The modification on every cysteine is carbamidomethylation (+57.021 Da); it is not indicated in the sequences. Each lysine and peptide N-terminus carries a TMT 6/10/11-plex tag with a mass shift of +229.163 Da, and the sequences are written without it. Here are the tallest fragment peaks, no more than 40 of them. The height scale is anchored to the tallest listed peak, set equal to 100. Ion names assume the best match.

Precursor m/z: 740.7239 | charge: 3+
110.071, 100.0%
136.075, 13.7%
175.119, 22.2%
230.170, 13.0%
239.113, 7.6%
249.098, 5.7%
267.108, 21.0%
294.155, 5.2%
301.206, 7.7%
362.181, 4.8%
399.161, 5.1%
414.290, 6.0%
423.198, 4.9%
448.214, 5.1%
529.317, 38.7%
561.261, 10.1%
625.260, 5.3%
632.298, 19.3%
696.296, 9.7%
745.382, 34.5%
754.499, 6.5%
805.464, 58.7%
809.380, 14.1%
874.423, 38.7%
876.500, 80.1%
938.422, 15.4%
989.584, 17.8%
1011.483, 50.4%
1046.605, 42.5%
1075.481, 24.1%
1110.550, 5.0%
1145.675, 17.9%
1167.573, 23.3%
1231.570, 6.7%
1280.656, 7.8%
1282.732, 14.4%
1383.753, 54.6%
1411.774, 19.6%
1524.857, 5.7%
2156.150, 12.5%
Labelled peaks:
175.119 y1
625.260 y5
696.296 y6
809.380 y7
938.422 y8
1075.481 y9
1231.570 y11
301.206 b1
414.290 b2
529.317 b3
805.464 b5
876.500 b6
989.584 b7
1046.605 b8
1145.675 b9
1282.732 b10
1411.774 b11
1524.857 b12
561.261 y5-CH4SO
632.298 y6-CH4SO
745.382 y7-CH4SO
874.423 y8-CH4SO
1011.483 y9-CH4SO
1110.550 y10-CH4SO
1167.573 y11-CH4SO
1280.656 y12-CH4SO
239.113 int HE-CO
249.098 int HE-H2O
267.108 int HE
294.155 int GVH
423.198 int GVHE
110.071 imm. H
136.075 imm. Y
230.170 whole tag
Possible sequences:
* ALDYLAIGVHELASM[Oxidation]SER [confident]
Elemental formula: C94[13C]4H159N24[15N]O31S; Precursor error: +1.8 ppm; Cleavages seen: 13 of 17; Precursor neutral mass: 2219.150 Da; Order not fixed by the main ion series: Y4-L5, S14-E17

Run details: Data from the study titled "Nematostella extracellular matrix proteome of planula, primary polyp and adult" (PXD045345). Sample species: Nematostella vectensis. Sample details: material: decellularized mesoglea (extracellular matrix). Protein digestion was performed with trypsin. The instrument used was Q Exactive.